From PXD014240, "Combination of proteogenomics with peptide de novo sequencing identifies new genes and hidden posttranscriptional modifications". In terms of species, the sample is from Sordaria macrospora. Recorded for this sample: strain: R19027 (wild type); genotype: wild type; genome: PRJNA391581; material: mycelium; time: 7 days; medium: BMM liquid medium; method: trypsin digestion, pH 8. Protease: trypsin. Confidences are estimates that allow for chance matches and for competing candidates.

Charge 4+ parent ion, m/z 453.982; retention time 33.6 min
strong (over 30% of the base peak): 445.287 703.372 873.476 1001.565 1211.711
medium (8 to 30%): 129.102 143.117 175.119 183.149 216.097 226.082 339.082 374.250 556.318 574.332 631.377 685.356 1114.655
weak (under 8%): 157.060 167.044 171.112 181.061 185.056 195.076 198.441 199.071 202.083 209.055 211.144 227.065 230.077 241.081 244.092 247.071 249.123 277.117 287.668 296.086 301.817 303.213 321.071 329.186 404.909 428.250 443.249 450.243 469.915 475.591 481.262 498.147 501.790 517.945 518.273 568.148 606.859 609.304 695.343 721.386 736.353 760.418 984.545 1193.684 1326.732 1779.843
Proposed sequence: NEENDPIKGIEEAAKR
Probability correct: 99%
PTMs: none
Monoisotopic mass: 1811.9014 Da
Backbone bonds with an ion: 12 of 15
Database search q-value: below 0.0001
Protein match: Uncharacterized protein (SMACR_02488, A0A8S8ZMZ2)
Residues: 329-344
Residues the ladder does not order: N1-E2, E3-N4, G9-I10
Annotated peaks: 1211.71 is y11; 1001.57 is y9; 873.48 is y8; 703.37 is y6; 445.29 is y4; 574.33 is y5; 183.15 is int. PI-28; 374.25 is y3; 685.36 is y6-18; 175.12 is y1; 226.08 is b2-18; 216.10 is a2; 143.12 is int. GI-28; 1114.66 is y10; 556.32 is y5-18; 211.14 is int. PI; 303.21 is y2; 244.09 is b2; 230.08 is int. ND; 1326.73 is y12; 984.55 is y9-17; 287.67 is y5^2+; 227.07 is b2-17; 171.11 is int. GI; 202.08 is int. ND-28; 428.25 is int. KGIE